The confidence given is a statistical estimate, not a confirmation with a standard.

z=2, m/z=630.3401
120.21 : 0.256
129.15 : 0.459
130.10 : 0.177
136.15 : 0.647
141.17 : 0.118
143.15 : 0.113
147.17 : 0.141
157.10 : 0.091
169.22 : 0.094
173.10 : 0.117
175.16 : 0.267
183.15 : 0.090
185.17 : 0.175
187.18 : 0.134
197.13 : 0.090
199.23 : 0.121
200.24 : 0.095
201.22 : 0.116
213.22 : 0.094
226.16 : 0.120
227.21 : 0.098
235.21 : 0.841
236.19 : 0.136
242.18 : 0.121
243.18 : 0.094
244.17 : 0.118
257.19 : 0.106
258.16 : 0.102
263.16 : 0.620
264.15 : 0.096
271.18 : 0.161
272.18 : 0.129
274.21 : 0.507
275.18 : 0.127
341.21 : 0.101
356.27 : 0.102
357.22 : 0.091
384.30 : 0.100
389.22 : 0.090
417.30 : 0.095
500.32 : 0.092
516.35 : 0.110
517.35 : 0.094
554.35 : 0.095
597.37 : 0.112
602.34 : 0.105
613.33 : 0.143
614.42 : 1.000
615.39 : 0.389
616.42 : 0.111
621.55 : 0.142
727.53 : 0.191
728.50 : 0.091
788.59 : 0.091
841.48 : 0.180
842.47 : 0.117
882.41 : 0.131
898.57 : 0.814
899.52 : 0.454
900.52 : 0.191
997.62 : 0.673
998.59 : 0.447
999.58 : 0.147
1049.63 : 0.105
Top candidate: VYVGNLPQDVR
Match probability: 99%
Calculated monoisotopic mass: 1258.6670 Da; Precursor error: -1.1 ppm; Share of listed intensity explained: 60%; Cleavages seen: 9 of 10; Neutral mass: 1258.666 Da; Stretches of unproven order: V1-Y2
Peak labels:
120.21 : 0.256 ?
129.15 : 0.459 ?
130.10 : 0.177 ?
136.15 : 0.647 imm Y
141.17 : 0.118 ?
143.15 : 0.113 ?
147.17 : 0.141 ?
157.10 : 0.091 y1-H2O
169.22 : 0.094 ?
173.10 : 0.117 ?
175.16 : 0.267 y1
183.15 : 0.090 ?
185.17 : 0.175 ?
187.18 : 0.134 ?
197.13 : 0.090 ?
199.23 : 0.121 ?
200.24 : 0.095 ?
201.22 : 0.116 ?
213.22 : 0.094 ?
226.16 : 0.120 ?
227.21 : 0.098 ?
235.21 : 0.841 a2
236.19 : 0.136 ?
242.18 : 0.121 ?
243.18 : 0.094 ?
244.17 : 0.118 ?
257.19 : 0.106 y2-NH3
258.16 : 0.102 ?
263.16 : 0.620 b2
264.15 : 0.096 ?
271.18 : 0.161 ?
272.18 : 0.129 ?
274.21 : 0.507 y2
275.18 : 0.127 ?
341.21 : 0.101 ?
356.27 : 0.102 ?
357.22 : 0.091 ?
384.30 : 0.100 ?
389.22 : 0.090 y3
417.30 : 0.095 ?
500.32 : 0.092 y4-NH3
516.35 : 0.110 b5-NH3
517.35 : 0.094 y4
554.35 : 0.095 ?
597.37 : 0.112 y5-NH3
602.34 : 0.105 ?
613.33 : 0.143 ?
614.42 : 1.000 y5
615.39 : 0.389 y5+i
616.42 : 0.111 ?
621.55 : 0.142 prec-H2O^2
727.53 : 0.191 y6
728.50 : 0.091 y6+i
788.59 : 0.091 ?
841.48 : 0.180 y7
842.47 : 0.117 y7+i
882.41 : 0.131 ?
898.57 : 0.814 y8
899.52 : 0.454 y8+i
900.52 : 0.191 ?
997.62 : 0.673 y9
998.59 : 0.447 y9+i
999.58 : 0.147 ?
1049.63 : 0.105 ?

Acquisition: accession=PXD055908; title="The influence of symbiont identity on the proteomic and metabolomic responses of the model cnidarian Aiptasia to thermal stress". The sample derives from Exaiptasia diaphana. The sample: material: host tissue fraction (symbionts removed). The digesting enzyme was trypsin. Peptides were fragmented with HCD and the spectra were recorded on Orbitrap Fusion Lumos. Fragment masses are of low resolution, good to about 0.5 m/z.